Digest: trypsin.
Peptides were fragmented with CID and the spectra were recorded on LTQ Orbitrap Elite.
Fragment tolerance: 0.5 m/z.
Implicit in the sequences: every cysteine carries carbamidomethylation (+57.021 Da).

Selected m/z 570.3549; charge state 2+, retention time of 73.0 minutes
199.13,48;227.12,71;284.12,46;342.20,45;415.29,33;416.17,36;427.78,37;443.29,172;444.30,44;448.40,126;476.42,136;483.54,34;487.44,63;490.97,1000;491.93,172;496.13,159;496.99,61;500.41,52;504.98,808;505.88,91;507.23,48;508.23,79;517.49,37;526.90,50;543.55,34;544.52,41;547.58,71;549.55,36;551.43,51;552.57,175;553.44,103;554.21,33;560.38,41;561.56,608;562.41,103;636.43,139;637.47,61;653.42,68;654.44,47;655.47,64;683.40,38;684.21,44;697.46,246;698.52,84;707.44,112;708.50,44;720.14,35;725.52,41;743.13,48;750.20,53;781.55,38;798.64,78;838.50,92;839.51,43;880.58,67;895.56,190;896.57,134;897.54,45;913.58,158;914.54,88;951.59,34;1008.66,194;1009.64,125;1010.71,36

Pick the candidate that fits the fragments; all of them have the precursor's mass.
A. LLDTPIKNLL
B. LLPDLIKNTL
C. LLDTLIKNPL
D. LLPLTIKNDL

The answer is A, LLDTPIKNLL. Ion matches (b and y): 13 for A, 5 for B, 8 for C and 4 for D.

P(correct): 0.99
Explained peaks: y4 = 487.44, y6 = 697.46, y7 = 798.64, y8 = 913.58, b4 = 443.29, b6 = 653.42, b8 = 895.56, b9 = 1008.66, a2 = 199.13, a4 = 415.29, b8²⁺ or y8-H2O²⁺ = 448.40, b9²⁺ or y9-H2O²⁺ = 504.98, p-H2O²⁺ = 561.56, b4 M+1 = 444.30, y6 M+1 = 698.52, y8 M+1 = 914.54